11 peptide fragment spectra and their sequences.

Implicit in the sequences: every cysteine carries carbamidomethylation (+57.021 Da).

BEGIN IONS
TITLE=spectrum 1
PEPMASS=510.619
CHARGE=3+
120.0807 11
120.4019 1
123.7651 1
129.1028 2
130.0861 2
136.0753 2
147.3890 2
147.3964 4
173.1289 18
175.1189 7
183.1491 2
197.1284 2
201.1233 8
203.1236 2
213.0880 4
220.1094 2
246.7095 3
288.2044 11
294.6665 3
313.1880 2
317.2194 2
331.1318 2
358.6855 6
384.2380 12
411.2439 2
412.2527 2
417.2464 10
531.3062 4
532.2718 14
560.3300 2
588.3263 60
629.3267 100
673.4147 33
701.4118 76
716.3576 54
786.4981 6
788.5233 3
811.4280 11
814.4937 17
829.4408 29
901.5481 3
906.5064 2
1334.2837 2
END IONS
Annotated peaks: 175.12 (y1) | 288.20 (y2) | 417.25 (y3) | 532.27 (y4) | 629.33 (y5) | 716.36 (y6) | 358.69 (y6++) | 829.44 (y7) | 384.24 (b3) | 531.31 (b4) | 588.33 (b5) | 294.67 (b5++) | 701.41 (b6) | 814.49 (b7) | 811.43 (y7-H2O) | 120.08 (b2-NH3++) | 560.33 (a5) | 673.41 (a6) | 786.50 (a7) | 173.13 (internal-LS-CO) | 201.12 (internal-LS) | 213.09 (internal-PD)
Shortlist: {"RVQFGILSPDEIR": 0.99}
Chemical formula: C68H112N20O20

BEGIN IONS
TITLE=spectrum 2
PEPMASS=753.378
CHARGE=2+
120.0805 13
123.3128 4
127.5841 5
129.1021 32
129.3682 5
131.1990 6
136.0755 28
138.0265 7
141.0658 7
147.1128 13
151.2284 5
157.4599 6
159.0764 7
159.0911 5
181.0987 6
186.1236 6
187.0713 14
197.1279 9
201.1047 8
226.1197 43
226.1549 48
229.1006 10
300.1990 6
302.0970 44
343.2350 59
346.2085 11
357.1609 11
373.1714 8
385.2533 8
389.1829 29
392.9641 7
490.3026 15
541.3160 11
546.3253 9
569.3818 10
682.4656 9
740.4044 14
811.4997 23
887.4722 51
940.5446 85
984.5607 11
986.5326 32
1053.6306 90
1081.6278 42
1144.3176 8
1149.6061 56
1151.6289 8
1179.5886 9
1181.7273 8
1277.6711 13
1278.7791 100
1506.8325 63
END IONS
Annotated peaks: 147.11 (y1) | 343.24 (y3) | 490.30 (y4) | 740.40 (y6) | 887.47 (y7) | 986.53 (y8) | 1149.61 (y9) | 1277.67 (y10) | 229.10 (b2) | 357.16 (b3) | 129.10 (y1-H2O) | 201.10 (a2) | 389.18 (internal-PQY) | 120.08 (imm(F)) | 136.08 (imm(Y))
Shortlist: {"MPQYVFSYFPVK": 0.99}
Chemical formula: C75H104N14O17S; Protein match: glutathione transferase (LOC113497263, A0A7E5VWQ0)

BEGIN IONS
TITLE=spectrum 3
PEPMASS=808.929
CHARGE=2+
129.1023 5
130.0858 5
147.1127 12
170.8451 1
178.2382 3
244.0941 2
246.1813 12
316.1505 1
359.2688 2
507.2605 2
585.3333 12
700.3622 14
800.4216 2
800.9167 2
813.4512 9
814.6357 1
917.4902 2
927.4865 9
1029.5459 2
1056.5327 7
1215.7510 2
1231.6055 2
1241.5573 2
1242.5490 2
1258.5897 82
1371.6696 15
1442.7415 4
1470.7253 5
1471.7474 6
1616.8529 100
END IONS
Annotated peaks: 147.11 (y1) | 246.18 (y2) | 359.27 (y3) | 917.49 (y8) | 585.33 (b5) | 700.36 (b6) | 813.45 (b7) | 927.49 (b8) | 1056.53 (b9) | 1258.59 (b11) | 1371.67 (b12) | 1470.73 (b13) | 129.10 (y1-H2O) | 130.09 (y1-NH3) | 1442.74 (y13-H2O) | 1241.56 (b11-NH3) | 800.42 (prec-NH3++) | 1616.85 (prec) | 244.09 (internal-NE) | 316.15 (internal-SDI) | 800.92 (prec-NH3++ M+1)
Shortlist: {"RSIIDDLNESDIVK": 0.99}
Chemical formula: C68H117N19O26

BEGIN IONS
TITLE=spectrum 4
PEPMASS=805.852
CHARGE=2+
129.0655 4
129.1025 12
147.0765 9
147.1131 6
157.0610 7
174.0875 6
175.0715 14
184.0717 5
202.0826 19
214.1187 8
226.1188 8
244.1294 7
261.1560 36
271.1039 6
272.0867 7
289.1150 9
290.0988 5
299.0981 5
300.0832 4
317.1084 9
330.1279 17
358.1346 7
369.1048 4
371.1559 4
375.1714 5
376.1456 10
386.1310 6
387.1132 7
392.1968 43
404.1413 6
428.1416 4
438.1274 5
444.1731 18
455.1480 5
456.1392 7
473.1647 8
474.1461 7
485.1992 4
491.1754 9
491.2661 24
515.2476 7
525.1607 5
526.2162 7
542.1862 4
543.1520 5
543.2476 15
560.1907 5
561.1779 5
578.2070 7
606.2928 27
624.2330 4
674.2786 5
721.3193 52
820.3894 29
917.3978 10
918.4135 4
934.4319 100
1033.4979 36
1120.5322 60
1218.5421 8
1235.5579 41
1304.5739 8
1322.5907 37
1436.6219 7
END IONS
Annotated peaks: 147.11 (y1) | 261.16 (y2) | 392.20 (y3) | 491.27 (y4) | 606.29 (y5) | 721.32 (y6) | 820.39 (y7) | 934.43 (y8) | 1033.50 (y9) | 1120.53 (y10) | 1235.56 (y11) | 1322.59 (y12) | 1436.62 (y13) | 175.07 (b2) | 289.12 (b3) | 376.15 (b4) | 491.18 (b5) | 578.21 (b6) | 129.10 (y1-H2O) | 244.13 (y2-NH3) | 375.17 (y3-NH3) | 917.40 (y8-NH3) | 1218.54 (y11-NH3) | 1304.57 (y12-H2O) | 157.06 (b2-H2O) | 271.10 (b3-H2O) | 272.09 (b3-NH3) | 358.13 (b4-H2O) | 473.16 (b5-H2O) | 474.15 (b5-NH3) | 560.19 (b6-H2O) | 561.18 (b6-NH3) | 147.08 (a2) | 174.09 (internal-SN-CO) | 184.07 (internal-SN-H2O) | 202.08 (internal-SN) | 214.12 (internal-VN) | 290.10 (internal-SDS) | 299.10 (internal-NSD-H2O) | 317.11 (internal-NSD) | 330.13 (internal-VDD) | 404.14 (internal-SNSD) | 444.17 (internal-NVDD)
Shortlist: {"SSNSDSVNVDDVMNK": 0.99}
Chemical formula: C62H103N19O29S

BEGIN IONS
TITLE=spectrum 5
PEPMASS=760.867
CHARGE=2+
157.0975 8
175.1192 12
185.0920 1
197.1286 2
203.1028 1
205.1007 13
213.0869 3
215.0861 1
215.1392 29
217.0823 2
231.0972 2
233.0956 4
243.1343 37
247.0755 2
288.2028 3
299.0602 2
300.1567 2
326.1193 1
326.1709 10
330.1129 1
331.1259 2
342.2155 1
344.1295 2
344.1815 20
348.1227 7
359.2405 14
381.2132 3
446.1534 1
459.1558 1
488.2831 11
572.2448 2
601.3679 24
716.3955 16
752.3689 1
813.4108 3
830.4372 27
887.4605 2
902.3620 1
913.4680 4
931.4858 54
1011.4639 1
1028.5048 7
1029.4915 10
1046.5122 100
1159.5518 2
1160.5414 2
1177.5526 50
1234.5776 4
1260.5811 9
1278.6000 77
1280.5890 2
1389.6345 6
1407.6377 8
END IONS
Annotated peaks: 175.12 (y1) | 288.20 (y2) | 359.24 (y3) | 488.28 (y4) | 601.37 (y5) | 716.40 (y6) | 830.44 (y7) | 931.49 (y8) | 1046.51 (y9) | 1177.55 (y10) | 1278.60 (y11) | 1407.64 (y12) | 243.13 (b2) | 344.18 (b3) | 342.22 (y3-NH3) | 813.41 (y7-NH3) | 913.47 (y8-H2O) | 1028.50 (y9-H2O) | 1029.49 (y9-NH3) | 1159.55 (y10-H2O) | 1260.58 (y11-H2O) | 1389.63 (y12-H2O) | 326.17 (b3-H2O) | 572.24 (b5-H2O) | 902.36 (b8-H2O) | 215.14 (a2) | 203.10 (internal-ET-CO) | 205.10 (internal-TM-CO) | 213.09 (internal-ET-H2O) | 215.09 (internal-TM-H2O) | 217.08 (internal-DT) | 231.10 (internal-ET) | 233.10 (internal-TM) | 247.08 (internal-MD) | 330.11 (internal-TMD-H2O) | 331.13 (internal-DTN) | 348.12 (internal-TMD) | 446.15 (internal-DTND)
Shortlist: {"LETMDTNDLEAIR": 0.99}
Chemical formula: C62H105N17O25S; Protein match: Thioredoxin domain-containing protein 9 (LOC113491665, A0A7E5V8D0)

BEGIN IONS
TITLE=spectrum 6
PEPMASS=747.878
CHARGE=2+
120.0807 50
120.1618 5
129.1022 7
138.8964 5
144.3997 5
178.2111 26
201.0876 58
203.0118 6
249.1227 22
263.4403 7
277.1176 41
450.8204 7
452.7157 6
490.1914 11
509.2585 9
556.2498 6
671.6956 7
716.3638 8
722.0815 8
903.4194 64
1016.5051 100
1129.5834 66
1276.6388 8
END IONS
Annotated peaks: 903.42 (b8) | 1016.51 (b9) | 1129.58 (b10) | 1276.64 (b11) | 201.09 (y2-H2O) | 129.10 (a2) | 249.12 (internal-FE-CO) | 277.12 (internal-FE) | 490.19 (internal-PNYD) | 716.36 (internal-PNYDLL) | 120.08 (imm(F))
Shortlist: {"VGEKPNYDLLFEA": 0.90}
Chemical formula: C69H103N15O22; Protein match: Uncharacterized protein LOC113501406 (LOC113501406, A0A7E5WC74)

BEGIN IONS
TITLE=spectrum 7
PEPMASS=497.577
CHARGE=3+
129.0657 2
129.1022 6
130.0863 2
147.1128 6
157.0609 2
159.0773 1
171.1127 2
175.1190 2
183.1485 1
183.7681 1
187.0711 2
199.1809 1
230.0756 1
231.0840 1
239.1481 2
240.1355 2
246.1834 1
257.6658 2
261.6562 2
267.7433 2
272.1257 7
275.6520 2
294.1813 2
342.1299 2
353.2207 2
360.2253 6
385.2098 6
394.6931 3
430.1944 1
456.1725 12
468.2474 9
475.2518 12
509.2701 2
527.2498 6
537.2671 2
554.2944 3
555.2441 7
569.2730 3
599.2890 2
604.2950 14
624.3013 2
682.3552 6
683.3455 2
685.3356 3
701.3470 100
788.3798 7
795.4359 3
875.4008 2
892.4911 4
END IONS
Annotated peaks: 147.11 (y1) | 246.18 (y2) | 360.23 (y3) | 475.25 (y4) | 604.30 (y5) | 701.35 (y6) | 788.38 (y7) | 394.69 (y7++) | 129.10 (y1-H2O) | 130.09 (y1-NH3) | 239.15 (b2-H2O) | 240.14 (b2-NH3) | 353.22 (b3-NH3) | 468.25 (b4-NH3) | 599.29 (b5-NH3) | 685.34 (b6-H2O) | 230.08 (internal-DN) | 272.13 (internal-SSP) | 342.13 (internal-PED) | 456.17 (internal-PEDN) | 555.24 (internal-PEDNV)
Shortlist: {"QKLDMSSPEDNVK": 0.99}
Chemical formula: C61H103N17O24S; Protein match: Uncharacterized protein LOC113494676 isoform X1 (LOC113494676, A0A7E5VKP1)

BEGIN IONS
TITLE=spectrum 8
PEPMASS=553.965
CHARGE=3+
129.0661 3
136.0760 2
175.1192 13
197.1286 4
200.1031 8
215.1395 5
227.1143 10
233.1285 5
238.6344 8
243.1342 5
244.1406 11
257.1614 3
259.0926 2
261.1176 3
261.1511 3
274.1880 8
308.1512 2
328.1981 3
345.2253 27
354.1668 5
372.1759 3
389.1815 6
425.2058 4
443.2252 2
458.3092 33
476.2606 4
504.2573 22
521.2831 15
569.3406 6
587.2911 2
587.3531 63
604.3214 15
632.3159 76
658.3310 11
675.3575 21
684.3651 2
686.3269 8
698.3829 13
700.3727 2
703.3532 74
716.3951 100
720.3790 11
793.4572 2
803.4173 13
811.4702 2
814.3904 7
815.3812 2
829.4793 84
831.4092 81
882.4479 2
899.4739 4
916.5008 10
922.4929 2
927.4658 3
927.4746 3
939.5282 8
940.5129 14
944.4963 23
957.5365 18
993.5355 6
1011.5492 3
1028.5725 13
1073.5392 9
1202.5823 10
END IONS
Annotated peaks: 175.12 (y1) | 274.19 (y2) | 345.23 (y3) | 458.31 (y4) | 587.35 (y5) | 716.40 (y6) | 829.48 (y7) | 957.54 (y8) | 1028.57 (y9) | 244.14 (b2) | 504.26 (b4) | 632.32 (b5) | 703.35 (b6) | 831.41 (b7) | 944.50 (b8) | 1073.54 (b9) | 1202.58 (b10) | 658.33 (b11++) | 257.16 (y2-NH3) | 328.20 (y3-NH3) | 569.34 (y5-H2O) | 698.38 (y6-H2O) | 811.47 (y7-H2O) | 939.53 (y8-H2O) | 940.51 (y8-NH3) | 1011.55 (y9-NH3) | 227.11 (b2-NH3) | 308.15 (b5-NH3++) | 686.33 (b6-NH3) | 814.39 (b7-NH3) | 927.47 (b8-NH3) | 476.26 (a4) | 604.32 (a5) | 675.36 (a6) | 803.42 (a7) | 916.50 (a8) | 200.10 (internal-QA) | 215.14 (internal-LE-CO) | 243.13 (internal-LE) | 259.09 (internal-EE) | 354.17 (internal-LEE-H2O) | 372.18 (internal-LEE) | 389.18 (internal-PYQ) | 136.08 (imm(Y))
Shortlist: {"SRPYQAQLEEIAVR": 0.99}
Chemical formula: C72H118N22O23; Protein match: Endoribonuclease Dicer-like (LOC113506323, A0A7E5WVW5)

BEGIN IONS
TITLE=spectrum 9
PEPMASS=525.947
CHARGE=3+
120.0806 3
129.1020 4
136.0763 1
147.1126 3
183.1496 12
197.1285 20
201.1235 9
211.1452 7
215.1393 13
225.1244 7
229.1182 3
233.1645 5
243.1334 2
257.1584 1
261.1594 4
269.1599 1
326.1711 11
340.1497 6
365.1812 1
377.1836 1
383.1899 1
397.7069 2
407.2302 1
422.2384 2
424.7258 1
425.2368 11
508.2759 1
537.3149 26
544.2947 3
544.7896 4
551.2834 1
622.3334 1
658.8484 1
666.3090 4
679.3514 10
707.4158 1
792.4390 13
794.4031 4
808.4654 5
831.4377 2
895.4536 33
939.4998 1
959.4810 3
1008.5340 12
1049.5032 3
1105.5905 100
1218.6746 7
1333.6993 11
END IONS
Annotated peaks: 147.11 (y1) | 422.24 (y3) | 551.28 (y4) | 666.31 (y5) | 794.40 (y6) | 397.71 (y6++) | 895.45 (y7) | 1008.53 (y8) | 1105.59 (y9) | 1218.67 (y10) | 1333.70 (y11) | 243.13 (b2) | 129.10 (y1-H2O) | 257.16 (y2-H2O) | 544.29 (y9-H2O++) | 544.79 (y9-NH3++) | 225.12 (b2-H2O) | 340.15 (b3-H2O) | 215.14 (a2) | 183.15 (internal-LP-CO) | 201.12 (internal-LD-CO) | 211.15 (internal-LP) | 229.12 (internal-LD) | 326.17 (internal-DLP) | 120.08 (imm(F))
Shortlist: {"ELDLPITKDEFQK": 0.99}
Chemical formula: C71H114N16O24; Protein match: pseudouridine 5'-phosphatase (LOC113499518, A0A7E5W575)

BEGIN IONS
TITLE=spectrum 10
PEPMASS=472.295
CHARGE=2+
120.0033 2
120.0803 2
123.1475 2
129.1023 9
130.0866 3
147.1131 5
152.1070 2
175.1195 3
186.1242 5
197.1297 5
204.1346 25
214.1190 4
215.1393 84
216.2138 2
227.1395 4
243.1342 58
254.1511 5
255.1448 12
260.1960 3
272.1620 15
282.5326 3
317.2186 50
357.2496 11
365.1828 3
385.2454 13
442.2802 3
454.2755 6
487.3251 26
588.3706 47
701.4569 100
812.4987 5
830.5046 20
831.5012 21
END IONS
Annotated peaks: 147.11 (y1) | 204.13 (y2) | 317.22 (y3) | 487.33 (y5) | 588.37 (y6) | 701.46 (y7) | 830.50 (y8) | 243.13 (b2) | 129.10 (y1-H2O) | 130.09 (y1-NH3) | 186.12 (y2-H2O) | 215.14 (a2) | 254.15 (internal-LTG-H2O) | 272.16 (internal-LTG) | 385.25 (internal-LTGI) | 831.50 (y8 M+1)
Shortlist: {"LELTGILGK": 0.99}
Chemical formula: C43H78N10O13

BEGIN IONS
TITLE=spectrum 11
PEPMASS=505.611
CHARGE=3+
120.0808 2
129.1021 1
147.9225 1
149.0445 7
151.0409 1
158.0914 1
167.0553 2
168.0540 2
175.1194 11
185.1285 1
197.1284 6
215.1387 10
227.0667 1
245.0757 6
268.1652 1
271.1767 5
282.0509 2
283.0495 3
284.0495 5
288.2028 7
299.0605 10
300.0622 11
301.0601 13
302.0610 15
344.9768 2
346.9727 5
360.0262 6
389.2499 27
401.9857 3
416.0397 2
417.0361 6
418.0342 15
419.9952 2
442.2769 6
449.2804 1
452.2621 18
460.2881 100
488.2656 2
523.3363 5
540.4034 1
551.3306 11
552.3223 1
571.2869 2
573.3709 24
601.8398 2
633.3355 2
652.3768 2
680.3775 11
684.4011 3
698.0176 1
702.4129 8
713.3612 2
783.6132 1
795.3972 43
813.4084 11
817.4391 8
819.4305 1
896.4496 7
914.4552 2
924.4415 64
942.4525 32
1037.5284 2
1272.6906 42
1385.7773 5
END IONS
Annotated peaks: 175.12 (y1) | 288.20 (y2) | 389.25 (y3) | 460.29 (y4) | 573.37 (y5) | 702.41 (y6) | 817.44 (y7) | 1272.69 (y11) | 1385.78 (y12) | 813.41 (b7) | 942.45 (b8) | 158.09 (y1-NH3) | 271.18 (y2-NH3) | 442.28 (y4-H2O) | 684.40 (y6-H2O) | 452.26 (b4-H2O) | 551.33 (b5-H2O) | 680.38 (b6-H2O) | 795.40 (b7-H2O) | 924.44 (b8-H2O) | 1037.53 (b9-H2O) | 215.14 (a2) | 914.46 (a8) | 185.13 (internal-LA) | 227.07 (internal-ED-H2O) | 245.08 (internal-ED)
Shortlist: {"ELARVEDEIATLR": 0.99}
Chemical formula: C64H111N19O23

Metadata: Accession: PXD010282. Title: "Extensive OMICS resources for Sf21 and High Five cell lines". The study's record names Spodoptera frugiperda and Trichoplusia ni. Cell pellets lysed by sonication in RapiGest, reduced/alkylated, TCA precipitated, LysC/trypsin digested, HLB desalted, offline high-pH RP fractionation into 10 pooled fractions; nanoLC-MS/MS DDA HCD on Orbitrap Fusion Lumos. Digestion was done with trypsin. Processing: isotope clusters collapsed and converted to charge 1; other peaks left as measured.